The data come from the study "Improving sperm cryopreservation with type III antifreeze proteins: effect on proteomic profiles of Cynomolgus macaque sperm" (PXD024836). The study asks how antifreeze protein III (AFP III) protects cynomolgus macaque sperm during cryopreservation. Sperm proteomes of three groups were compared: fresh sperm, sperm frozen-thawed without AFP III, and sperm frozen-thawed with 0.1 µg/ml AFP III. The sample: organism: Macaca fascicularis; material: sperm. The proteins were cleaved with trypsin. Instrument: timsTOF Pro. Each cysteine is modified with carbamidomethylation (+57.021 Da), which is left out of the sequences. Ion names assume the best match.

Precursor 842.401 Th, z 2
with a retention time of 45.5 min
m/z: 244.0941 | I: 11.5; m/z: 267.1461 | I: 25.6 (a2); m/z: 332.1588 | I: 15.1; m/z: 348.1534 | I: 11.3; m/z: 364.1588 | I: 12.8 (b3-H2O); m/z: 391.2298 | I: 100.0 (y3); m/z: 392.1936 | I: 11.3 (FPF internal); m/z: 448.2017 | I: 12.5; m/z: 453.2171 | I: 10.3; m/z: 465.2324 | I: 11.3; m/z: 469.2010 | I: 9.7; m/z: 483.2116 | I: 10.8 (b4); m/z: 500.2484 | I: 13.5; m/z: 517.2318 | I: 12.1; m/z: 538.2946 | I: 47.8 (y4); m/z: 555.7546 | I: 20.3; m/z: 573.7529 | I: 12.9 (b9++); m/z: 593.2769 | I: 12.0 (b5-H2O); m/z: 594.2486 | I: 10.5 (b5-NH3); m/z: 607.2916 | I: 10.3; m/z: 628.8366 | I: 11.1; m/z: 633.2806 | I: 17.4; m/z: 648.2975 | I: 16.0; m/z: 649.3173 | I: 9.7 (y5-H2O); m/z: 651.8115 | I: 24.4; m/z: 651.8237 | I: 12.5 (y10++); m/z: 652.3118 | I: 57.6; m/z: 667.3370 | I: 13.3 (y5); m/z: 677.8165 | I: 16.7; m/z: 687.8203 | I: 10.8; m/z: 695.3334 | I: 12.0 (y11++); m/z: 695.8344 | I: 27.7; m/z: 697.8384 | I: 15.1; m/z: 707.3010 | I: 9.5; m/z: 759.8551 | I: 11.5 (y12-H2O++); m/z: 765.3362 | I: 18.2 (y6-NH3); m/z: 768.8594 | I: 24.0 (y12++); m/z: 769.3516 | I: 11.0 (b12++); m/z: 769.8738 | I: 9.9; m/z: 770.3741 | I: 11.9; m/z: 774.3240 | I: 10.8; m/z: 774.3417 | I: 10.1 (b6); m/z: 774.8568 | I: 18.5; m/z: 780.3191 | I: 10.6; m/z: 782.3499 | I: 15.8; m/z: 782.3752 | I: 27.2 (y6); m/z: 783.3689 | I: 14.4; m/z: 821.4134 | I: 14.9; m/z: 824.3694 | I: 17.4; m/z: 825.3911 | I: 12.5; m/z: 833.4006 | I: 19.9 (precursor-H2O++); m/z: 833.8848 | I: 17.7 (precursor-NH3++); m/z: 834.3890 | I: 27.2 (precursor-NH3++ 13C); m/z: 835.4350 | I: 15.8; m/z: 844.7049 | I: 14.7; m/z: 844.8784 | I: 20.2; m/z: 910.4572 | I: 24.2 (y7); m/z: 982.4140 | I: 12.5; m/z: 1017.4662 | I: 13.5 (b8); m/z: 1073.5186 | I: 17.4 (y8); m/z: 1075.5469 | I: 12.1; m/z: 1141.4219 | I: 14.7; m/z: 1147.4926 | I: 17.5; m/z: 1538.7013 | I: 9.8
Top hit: FFSTQYKDEFPFK, 99%
PTMs: none
Chemical formula: C83H110N16O22
Theoretical neutral mass: 1682.7981 Da
Backbone bonds with an ion: 11 of 12
Precursor neutral mass: 1682.787 Da
Stretches of unproven order: P11-F12